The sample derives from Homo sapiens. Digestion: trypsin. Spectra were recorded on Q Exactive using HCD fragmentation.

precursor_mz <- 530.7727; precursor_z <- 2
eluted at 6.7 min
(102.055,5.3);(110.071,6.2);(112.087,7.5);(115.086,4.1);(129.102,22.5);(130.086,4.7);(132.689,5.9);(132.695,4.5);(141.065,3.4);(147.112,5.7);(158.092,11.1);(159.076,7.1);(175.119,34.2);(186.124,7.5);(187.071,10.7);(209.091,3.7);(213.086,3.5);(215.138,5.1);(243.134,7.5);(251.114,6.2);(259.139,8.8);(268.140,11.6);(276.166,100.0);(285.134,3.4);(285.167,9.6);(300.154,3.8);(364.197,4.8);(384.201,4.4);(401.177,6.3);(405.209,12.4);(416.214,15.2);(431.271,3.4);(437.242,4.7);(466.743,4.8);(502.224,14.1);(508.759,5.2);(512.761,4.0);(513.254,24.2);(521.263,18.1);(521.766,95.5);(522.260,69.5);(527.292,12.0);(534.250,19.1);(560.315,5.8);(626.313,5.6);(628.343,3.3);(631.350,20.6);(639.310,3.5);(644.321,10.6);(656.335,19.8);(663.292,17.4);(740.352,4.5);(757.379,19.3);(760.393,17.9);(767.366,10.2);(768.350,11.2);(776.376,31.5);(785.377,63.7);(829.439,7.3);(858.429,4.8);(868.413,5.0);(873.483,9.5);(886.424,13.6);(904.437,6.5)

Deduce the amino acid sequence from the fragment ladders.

The uncharged mass of the precursor at m/z 530.7727 (2+) is 1059.531 Da.

y series read C-terminus first; origin at water plus a proton (19.018):
y1 175.119: +156.101 = R
y2 276.166: +101.047 = T
y3 405.209: +129.043 = E
y4 534.250: +129.041 = E
y5 663.292: +129.042 = E
y6 776.376: +113.084 = L/I
From the last y ion to the whole peptide (MH+): 284.16 = a gap that could be Q + R

b-ion ladder, read starting at the N-terminus, from a single proton (1.007):
b2 285.167: +284.160 = a gap that could be Q + R
b4 527.292: +242.125 = a gap that could be E + L/I, or K + N
b5 656.335: +129.043 = E
b6 785.377: +129.042 = E
b7 886.424: +101.047 = T
(MH+ - H2O) less the final b ion: 156.10 = R

These singly charged ions give only part of the sequence: <284.160>LEEETR. L = Leu or Ile.

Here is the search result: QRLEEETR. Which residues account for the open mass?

284.160 Da is QR, whose residues add up to 284.160.
The whole peptide comes to 1059.531 Da, against 1059.531 measured.

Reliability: near certain
Peaks accounted for: 102.06 imm E, 112.09 imm R-NH3, 158.09 y1-NH3+, 175.12 y1+, 215.14 int LE-CO, 243.13 int LE, 259.14 y2-NH3+, 268.14 b2-NH3+, 276.17 y2+, 285.17 b2+, 405.21 y3+, 466.74 y7++, 521.77 precursor-H2O++, 522.26 precursor-NH3++, 527.29 b4+, 534.25 y4+, 628.34 a5+, 639.31 b5-NH3+, 656.34 b5+, 663.29 y5+, 757.38 a6+, 767.37 b6-H2O+, 768.35 b6-NH3+, 776.38 y6+, 785.38 b6+, 858.43 a7+, 868.41 b7-H2O+, 886.42 b7+